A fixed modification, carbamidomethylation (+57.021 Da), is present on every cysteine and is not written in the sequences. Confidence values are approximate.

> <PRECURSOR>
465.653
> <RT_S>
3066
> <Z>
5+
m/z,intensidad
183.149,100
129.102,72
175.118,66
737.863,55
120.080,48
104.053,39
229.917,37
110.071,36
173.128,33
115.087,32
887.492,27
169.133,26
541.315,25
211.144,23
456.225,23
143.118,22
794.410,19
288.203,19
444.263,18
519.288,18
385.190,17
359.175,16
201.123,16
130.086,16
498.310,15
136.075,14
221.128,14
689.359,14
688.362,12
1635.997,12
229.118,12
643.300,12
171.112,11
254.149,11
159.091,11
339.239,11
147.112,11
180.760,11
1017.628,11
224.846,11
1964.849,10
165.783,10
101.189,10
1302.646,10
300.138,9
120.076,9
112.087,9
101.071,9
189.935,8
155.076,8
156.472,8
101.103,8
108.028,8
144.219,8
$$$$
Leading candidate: LKMAPVPLDDSNRPASLTKDR - very likely, 90%
Molecular formula: C99H170N30O32S | Calculated mass: 2323.2318 Da | Explained intensity: 25% | Backbone bonds with an ion: 7 of 20 | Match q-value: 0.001 | Source protein: Bcl-2-associated transcription factor 1 (BCLAF1, Q9NYF8)
Assignments: y1 at 175.12; y4 at 519.29; y8 at 887.49; y13++ at 737.86; y14++ at 794.41; b4 at 444.26; b5 at 541.32; internal-MAP at 300.14; immonium M at 104.05; immonium R-NH3 at 112.09

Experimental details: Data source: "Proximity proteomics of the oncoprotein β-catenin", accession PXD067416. This one is from Homo sapiens. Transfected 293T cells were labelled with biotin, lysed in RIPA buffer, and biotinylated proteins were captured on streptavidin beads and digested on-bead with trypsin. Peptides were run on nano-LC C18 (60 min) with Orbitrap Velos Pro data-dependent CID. Conditions of this sample: strain: HEK293T; material: cells, streptavidin pull-down of biotinylated proteins; treatment: biotin; dose: 500 µM biotin; time: 3 h biotin labelling; medium: DMEM with 10% fetal bovine serum. Protease: trypsin. Peptides were fragmented with HCD and the spectra were recorded on LTQ Orbitrap Velos.